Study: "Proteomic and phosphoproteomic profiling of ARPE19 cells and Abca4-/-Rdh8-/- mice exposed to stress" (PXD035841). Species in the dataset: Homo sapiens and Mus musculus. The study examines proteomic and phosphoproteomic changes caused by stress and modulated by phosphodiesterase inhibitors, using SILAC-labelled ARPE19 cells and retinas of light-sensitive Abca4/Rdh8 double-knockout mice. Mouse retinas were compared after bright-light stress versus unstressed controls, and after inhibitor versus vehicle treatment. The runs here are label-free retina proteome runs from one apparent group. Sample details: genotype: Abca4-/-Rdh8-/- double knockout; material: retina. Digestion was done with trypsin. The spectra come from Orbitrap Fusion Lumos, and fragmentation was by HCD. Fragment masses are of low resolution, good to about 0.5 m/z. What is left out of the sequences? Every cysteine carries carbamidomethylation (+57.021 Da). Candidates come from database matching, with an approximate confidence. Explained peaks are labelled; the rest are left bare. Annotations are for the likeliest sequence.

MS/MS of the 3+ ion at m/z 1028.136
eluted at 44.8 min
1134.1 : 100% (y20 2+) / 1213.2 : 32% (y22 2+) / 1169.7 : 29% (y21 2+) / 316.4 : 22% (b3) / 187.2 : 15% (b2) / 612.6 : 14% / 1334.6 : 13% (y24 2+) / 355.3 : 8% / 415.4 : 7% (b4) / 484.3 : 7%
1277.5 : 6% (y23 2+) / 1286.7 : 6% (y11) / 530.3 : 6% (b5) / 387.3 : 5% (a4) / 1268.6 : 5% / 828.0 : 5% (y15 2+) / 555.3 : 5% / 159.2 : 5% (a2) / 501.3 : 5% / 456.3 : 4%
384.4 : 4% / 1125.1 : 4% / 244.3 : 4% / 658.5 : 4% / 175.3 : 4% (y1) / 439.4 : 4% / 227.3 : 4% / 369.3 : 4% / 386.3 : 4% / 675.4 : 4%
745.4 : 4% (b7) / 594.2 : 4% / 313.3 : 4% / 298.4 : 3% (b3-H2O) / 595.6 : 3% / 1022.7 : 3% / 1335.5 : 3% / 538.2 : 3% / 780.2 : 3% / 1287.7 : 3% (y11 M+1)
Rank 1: GEEVDQSAPEQ[+0.9840]EQPATVSHEEEQASTIR
P(correct): 40%
Alternatives: GEEVDQSAPEQEQ[+0.9840]PATVSHEEEQASTIR, 40%
Too few site-determining ions to place the modification firmly.
Precursor neutral mass: 3081.386 Da